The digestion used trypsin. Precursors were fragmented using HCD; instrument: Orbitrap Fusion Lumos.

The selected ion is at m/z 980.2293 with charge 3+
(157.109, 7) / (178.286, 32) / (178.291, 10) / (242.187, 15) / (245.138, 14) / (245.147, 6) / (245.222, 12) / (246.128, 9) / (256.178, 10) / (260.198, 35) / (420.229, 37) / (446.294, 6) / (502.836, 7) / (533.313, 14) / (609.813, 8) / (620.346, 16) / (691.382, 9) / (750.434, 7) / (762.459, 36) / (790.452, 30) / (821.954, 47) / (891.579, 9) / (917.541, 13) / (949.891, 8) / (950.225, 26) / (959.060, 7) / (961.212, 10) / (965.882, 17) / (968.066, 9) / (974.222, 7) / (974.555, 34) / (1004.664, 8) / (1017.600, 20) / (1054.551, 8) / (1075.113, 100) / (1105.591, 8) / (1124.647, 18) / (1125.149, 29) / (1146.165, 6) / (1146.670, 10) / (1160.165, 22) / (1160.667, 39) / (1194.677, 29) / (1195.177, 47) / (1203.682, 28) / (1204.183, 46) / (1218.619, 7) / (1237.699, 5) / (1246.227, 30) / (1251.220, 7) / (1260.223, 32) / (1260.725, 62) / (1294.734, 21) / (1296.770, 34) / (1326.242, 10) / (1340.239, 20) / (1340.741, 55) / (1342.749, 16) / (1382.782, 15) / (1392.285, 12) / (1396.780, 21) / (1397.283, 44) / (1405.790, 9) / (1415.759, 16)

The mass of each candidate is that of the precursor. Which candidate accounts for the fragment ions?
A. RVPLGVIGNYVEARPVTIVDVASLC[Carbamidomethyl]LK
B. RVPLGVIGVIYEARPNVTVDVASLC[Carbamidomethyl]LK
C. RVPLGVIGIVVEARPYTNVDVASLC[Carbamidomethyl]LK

Result: B, RVPLGVIGVIYEARPNVTVDVASLC[Carbamidomethyl]LK. The number of matched b and y ions is 16 for A, 26 for B and 18 for C.

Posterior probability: 99%
Assigned peaks: y2-H2O at 242.187 | b2 at 256.178 | y2 at 260.198 | y3 at 420.229 | b9++ at 446.294 | b10++ at 502.836 | y4 at 533.313 | y5 at 620.346 | y6 at 691.382 | b14++ at 762.459 | y7 at 790.452 | y15++ at 821.954 | b9 at 891.579 | b17++ at 917.541 | b18-H2O++ at 959.060 | b18++ at 968.066 | precursor-H2O+++ at 974.222 | precursor-NH3+++ at 974.555 | b10 at 1004.664 | b19++ at 1017.600 | b20++ at 1075.113 | y10 at 1105.591 | b21++ at 1124.647 | b21++ isotope at 1125.149 | b22++ at 1160.165 | b22++ isotope at 1160.667 | b23-H2O++ at 1194.677 | b23-NH3++ at 1195.177 | b23++ at 1203.682 | b23++ isotope at 1204.183 | b24-H2O++ at 1251.220 | b24++ at 1260.223 | b24++ isotope at 1260.725 | b12 at 1296.770 | b25++ at 1340.239 | b25++ isotope at 1340.741 | y26-H2O++ at 1382.782 | b26++ at 1396.780 | b26++ isotope at 1397.283 | y13 at 1415.759